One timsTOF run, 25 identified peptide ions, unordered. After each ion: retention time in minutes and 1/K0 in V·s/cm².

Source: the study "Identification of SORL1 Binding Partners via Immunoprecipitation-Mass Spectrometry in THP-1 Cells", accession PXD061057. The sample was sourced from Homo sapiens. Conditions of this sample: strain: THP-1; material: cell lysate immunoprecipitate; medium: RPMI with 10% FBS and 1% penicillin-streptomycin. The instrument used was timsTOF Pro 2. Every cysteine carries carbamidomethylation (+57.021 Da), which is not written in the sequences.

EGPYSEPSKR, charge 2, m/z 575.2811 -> 1/K0 0.864, RT 11.5 min
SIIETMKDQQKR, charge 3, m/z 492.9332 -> 1/K0 0.783, RT 21.0 min
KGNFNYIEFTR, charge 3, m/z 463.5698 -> 1/K0 0.775, RT 37.5 min
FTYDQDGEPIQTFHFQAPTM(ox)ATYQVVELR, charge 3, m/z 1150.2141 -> 1/K0 1.083, RT 62.3 min
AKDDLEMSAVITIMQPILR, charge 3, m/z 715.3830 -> 1/K0 0.861, RT 66.7 min
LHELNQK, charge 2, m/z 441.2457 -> 1/K0 0.773, RT 2.7 min
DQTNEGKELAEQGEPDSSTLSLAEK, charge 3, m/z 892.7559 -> 1/K0 0.946, RT 40.1 min
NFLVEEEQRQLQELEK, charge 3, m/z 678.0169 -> 1/K0 0.837, RT 52.4 min
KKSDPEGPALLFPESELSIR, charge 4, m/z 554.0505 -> 1/K0 0.770, RT 52.6 min
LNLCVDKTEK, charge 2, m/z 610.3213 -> 1/K0 0.944, RT 22.5 min
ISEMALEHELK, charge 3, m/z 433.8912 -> 1/K0 0.746, RT 34.2 min
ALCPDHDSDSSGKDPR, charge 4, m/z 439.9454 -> 1/K0 0.783, RT 12.8 min
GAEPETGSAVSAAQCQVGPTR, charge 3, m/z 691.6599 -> 1/K0 0.902, RT 30.6 min
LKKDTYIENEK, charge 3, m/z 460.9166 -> 1/K0 0.789, RT 12.5 min
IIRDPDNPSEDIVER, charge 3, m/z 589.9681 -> 1/K0 0.773, RT 32.0 min
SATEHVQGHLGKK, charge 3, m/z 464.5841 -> 1/K0 0.741, RT 2.7 min
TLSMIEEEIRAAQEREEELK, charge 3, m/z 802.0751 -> 1/K0 1.012, RT 54.9 min
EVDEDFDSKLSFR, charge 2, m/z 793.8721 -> 1/K0 1.020, RT 41.9 min
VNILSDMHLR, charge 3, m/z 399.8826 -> 1/K0 0.715, RT 43.6 min
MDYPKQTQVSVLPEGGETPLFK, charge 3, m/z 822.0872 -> 1/K0 0.919, RT 53.2 min
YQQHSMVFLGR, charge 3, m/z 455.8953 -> 1/K0 0.769, RT 31.6 min
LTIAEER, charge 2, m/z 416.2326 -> 1/K0 0.775, RT 20.8 min
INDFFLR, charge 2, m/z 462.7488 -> 1/K0 0.790, RT 45.4 min
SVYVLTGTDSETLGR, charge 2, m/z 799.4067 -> 1/K0 1.036, RT 43.0 min
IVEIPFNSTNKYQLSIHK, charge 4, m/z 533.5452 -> 1/K0 0.815, RT 45.4 min